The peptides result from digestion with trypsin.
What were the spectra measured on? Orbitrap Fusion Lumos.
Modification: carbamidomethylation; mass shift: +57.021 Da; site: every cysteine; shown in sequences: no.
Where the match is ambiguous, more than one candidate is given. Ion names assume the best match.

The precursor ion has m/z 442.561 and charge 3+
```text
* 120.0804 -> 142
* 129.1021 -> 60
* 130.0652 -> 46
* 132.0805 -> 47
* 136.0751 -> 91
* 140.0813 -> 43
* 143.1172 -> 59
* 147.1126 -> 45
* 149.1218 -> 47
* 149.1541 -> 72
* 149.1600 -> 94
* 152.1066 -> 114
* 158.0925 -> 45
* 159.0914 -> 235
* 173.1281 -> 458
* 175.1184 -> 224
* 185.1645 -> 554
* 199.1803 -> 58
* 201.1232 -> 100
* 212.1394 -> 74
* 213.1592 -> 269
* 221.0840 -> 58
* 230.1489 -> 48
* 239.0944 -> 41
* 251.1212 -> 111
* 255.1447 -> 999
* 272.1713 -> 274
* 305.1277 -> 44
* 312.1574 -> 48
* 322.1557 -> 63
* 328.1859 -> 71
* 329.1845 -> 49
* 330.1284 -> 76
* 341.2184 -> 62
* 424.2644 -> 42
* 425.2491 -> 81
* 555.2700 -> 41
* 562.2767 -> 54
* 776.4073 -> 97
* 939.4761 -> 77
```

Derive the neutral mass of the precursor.
Applying (m/z − 1.00728) × 3 yields 1324.661 Da.

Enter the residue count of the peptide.
Residue count: 10.

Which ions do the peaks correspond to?
m/z 173.13: a2+
m/z 159.09: W immonium
m/z 120.08: F immonium
m/z 201.12: b2+
m/z 776.41: y6+
m/z 136.08: Y immonium
m/z 939.48: y7+
m/z 129.10: y1-H2O+
m/z 562.28: y4+
m/z 147.11: y1+

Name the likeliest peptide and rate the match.
SLWYTLHFMK
Confidence in the match: 98%

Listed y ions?
y1, y4, y6 and y7.

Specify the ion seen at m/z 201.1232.
Peak m/z 201.1232 -> b2+: the first 2 residues (SL), charge 1+.

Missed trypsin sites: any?
No site was missed.